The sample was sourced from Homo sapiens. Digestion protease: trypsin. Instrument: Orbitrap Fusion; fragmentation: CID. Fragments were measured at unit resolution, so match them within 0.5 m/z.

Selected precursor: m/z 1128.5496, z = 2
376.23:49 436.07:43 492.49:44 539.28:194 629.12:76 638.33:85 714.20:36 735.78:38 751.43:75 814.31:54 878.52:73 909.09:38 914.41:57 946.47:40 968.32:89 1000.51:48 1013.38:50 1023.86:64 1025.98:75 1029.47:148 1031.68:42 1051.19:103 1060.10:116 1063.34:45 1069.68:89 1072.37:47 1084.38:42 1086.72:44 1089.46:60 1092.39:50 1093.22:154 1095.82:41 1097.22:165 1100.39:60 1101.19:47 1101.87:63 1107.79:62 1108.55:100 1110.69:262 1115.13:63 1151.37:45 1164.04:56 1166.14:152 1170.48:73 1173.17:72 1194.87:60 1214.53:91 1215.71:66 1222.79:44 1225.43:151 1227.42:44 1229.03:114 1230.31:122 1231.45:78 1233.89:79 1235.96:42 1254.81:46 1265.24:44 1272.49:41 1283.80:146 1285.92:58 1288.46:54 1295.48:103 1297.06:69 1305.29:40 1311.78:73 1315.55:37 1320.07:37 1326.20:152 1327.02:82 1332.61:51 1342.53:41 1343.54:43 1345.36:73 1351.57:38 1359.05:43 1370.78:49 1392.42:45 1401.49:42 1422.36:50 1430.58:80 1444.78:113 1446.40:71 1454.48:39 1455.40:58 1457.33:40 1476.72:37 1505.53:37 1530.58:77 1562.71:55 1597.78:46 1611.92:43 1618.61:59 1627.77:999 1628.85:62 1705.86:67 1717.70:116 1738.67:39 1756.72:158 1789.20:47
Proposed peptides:
1) EGAEIEPWEDADYLVYK[TMT6plex], probability 99%
Modifications: a TMT 6/10/11-plex tag on K17; Molecular formula: C101[13C]4H151N20[15N]O34; Error: +0.4 ppm; Matched intensity: 29%; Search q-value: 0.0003; Protein match: USP6 N-terminal-like protein (USP6NL, Q92738); Location: 27-43; Taxon: Homo sapiens; Observed mass: 2255.085 Da
Matched peaks: y1 at 376.23 | y2 at 539.28 | b6 at 629.12 | y3 at 638.33 | y4 at 751.43 | y11^2+ at 814.31 | y5 at 914.41 | a9 at 1013.38 | y6 at 1029.47 | b11 at 1227.42 | b12 at 1342.53 | b12 isotope at 1343.54 | b13 at 1505.53 | b14 at 1618.61 | y11 at 1627.77 | y11 isotope at 1628.85 | b15 at 1717.70 | y12 at 1756.72